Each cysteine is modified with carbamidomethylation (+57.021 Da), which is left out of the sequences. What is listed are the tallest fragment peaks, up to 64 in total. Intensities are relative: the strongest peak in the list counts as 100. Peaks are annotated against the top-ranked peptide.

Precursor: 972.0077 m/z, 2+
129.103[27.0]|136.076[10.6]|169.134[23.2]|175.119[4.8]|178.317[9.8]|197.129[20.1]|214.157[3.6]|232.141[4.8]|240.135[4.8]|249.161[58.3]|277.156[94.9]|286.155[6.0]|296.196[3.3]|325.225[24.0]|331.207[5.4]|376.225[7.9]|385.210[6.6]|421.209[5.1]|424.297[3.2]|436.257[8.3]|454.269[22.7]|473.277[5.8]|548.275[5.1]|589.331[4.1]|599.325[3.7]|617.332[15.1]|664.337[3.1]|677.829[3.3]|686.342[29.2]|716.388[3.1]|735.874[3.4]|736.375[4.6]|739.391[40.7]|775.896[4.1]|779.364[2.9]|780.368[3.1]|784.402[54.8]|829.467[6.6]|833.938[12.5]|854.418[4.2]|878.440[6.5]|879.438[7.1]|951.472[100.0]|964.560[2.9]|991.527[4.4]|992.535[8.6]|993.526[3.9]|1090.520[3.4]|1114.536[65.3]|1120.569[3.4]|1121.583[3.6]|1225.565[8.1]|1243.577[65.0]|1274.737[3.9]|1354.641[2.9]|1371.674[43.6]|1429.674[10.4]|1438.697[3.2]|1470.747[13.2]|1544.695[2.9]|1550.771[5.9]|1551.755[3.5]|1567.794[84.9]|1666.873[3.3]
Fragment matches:
y1+	175.12
y2+	232.14
y3+	331.21
y6+	739.39
y7+	854.42
y8+	951.47
y9+	1114.54
y10+	1243.58
y11+	1371.67
y11++	686.34
y12+	1470.75
y12++	735.87
y13+	1567.79
y13++	784.40
y14+	1666.87
y14++	833.94
b2+	277.16
b3+	376.23
b4+	473.28
y10-H2O+	1225.57
y11-NH3+	1354.64
y11-NH3++	677.83
y13-NH3+	1550.77
a2+	249.16
int(VP-CO)	169.13
int(VP)	197.13
int(VPV)	296.20
int(PVK)	325.23
int(KEY)	421.21
int(VPVK)	424.30
int(PVKE)	454.27
int(PVKEY)	617.33
imm. Y	136.08
y12++ iso1	736.38
Peptide: LYVPVKEYPDFNFVGR
Confidence: secure, 99%
Mods: none
Elemental formula: C94H135N21O24
Calculated monoisotopic mass: 1941.9989 Da
Cleavages seen: 12 of 15
Protein's organism: Homo sapiens
Neutral mass: 1942.001 Da
Order not shown by the fragments: L1-Y2, F11-F13

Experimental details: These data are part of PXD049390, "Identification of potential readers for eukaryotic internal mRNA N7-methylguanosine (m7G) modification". Sample source (organism): Homo sapiens. Enzyme: trypsin. The peptides were measured on Orbitrap Fusion Lumos.